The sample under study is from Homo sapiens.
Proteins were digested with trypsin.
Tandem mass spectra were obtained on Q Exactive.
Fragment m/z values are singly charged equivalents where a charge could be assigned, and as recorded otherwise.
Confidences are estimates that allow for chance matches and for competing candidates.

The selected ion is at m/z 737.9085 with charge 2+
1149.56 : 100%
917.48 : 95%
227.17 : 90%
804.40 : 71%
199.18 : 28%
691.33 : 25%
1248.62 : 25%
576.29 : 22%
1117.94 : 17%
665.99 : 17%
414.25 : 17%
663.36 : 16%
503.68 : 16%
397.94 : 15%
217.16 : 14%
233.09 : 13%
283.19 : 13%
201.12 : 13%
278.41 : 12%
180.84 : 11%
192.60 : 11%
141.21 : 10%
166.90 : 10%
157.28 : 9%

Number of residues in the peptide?
13 residues in total.

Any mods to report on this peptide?
The answer is no.

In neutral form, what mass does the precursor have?
Applying (m/z − 1.00728) × 2 yields 1473.802 Da.

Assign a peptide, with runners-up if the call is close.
{"LLVTMLIDQLCGR": 0.99}

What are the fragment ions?
a2: 199.18
internal-VT: 201.12
b2: 227.17
y5: 576.29
y6: 691.33
y7: 804.40
y8: 917.48
y10: 1149.56
y11: 1248.62

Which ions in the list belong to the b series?
b2.

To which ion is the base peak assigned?
You are looking at y10 at m/z 1149.56, which corresponds to the last 10 residues (TMLIDQLCGR), charge 1+.

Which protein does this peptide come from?
Acetyl-CoA carboxylase 1 (ACACA, Q13085), residues 1039 to 1051.